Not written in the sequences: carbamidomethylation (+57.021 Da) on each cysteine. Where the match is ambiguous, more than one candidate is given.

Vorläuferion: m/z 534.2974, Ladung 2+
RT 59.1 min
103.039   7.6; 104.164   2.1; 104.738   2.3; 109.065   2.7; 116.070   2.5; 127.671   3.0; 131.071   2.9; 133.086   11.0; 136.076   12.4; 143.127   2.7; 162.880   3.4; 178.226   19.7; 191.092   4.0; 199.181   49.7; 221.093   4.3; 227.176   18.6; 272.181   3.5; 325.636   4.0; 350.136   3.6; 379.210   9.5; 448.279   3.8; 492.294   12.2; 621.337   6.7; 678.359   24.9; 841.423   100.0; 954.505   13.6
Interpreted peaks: 841.423 = y7, 199.181 = a2, 678.359 = y6, 227.176 = b2, 954.505 = y8, 136.076 = Y immonium, 492.294 = y4, 379.210 = y3, 621.337 = y5, 221.093 = int. YG, 350.136 = int. YGE
Interpretation: ILYGEIGFR - 0.99
Modifications: none
Formula: C51H78N12O13
Precursor error: -0.8 ppm
Explained intensity: 77%
Bond coverage: 6 of 8
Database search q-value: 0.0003
Taxon: Plasmodium berghei

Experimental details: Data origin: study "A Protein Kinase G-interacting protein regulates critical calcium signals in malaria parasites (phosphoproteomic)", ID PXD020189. Organism of origin: Plasmodium berghei ANKA. Sample conditions: strain: ANKA. Enzyme used for proteolysis: trypsin. Instrument used: Orbitrap Fusion Lumos.